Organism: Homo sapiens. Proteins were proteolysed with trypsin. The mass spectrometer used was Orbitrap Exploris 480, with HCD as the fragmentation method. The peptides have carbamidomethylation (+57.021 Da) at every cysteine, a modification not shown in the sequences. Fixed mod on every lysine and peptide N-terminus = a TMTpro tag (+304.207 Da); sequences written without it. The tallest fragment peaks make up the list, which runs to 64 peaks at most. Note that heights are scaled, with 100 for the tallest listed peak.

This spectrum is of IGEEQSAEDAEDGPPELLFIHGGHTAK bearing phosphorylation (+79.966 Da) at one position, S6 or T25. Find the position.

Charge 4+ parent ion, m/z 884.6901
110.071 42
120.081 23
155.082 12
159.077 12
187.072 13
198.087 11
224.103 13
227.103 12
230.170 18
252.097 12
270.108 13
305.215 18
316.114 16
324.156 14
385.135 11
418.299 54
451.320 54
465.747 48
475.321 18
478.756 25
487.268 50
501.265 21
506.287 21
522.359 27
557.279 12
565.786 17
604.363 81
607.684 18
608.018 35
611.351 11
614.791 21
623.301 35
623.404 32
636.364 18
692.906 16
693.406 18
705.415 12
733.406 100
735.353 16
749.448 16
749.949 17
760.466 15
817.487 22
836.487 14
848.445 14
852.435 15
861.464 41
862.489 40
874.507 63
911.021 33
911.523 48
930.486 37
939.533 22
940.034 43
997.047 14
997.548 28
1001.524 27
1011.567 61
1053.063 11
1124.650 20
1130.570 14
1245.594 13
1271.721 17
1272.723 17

So it is S6: IGEEQS(ph)AEDAEDGPPELLFIHGGHTAK. There is a fit between y13^2 at 862.489, y6 at 874.507 and y7 at 1011.567 and S6, and none between y13^2 at 862.489, y6 at 874.507 and y7 at 1011.567 and T25.

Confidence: secure, 99%
Fragment matches: 733.406: b4; 604.363: b3; 874.507: y6; 1011.567: y7; 418.299: b1; 451.320: y1; 911.523: y14^2 isotope; 940.034: y15^2 isotope; 110.071: H immonium; 861.464: b5; 862.489: y13^2; 930.486: b6-H3PO4; 608.018: y14^3 isotope; 911.021: y14^2; 623.404: y3; 997.548: y16^2 isotope; 522.359: y2; 1001.524: b7-H3PO4; 120.081: F immonium; 817.487: y5; 939.533: y15^2; 506.287: y7^2; 1124.650: y8; 693.406: y10^2 isotope; 475.321: b2; 607.684: y14^3; 636.364: y9^2; 305.215: whole tag; 749.949: y11^2 isotope; 1272.723: y9 isotope; 1271.721: y9; 749.448: y11^2; 316.114: int(GEE); 692.906: y10^2; 760.466: y4; 997.047: y16^2; 324.156: int(PPE); 1130.570: b8-H3PO4; 1245.594: b9-H3PO4; 187.072: int(GE); 270.108: int(DGP); 705.415: a4; 155.082: int(GP); 159.077: int(GE-CO); 227.103: int(PE); 1053.063: y17-NH3^2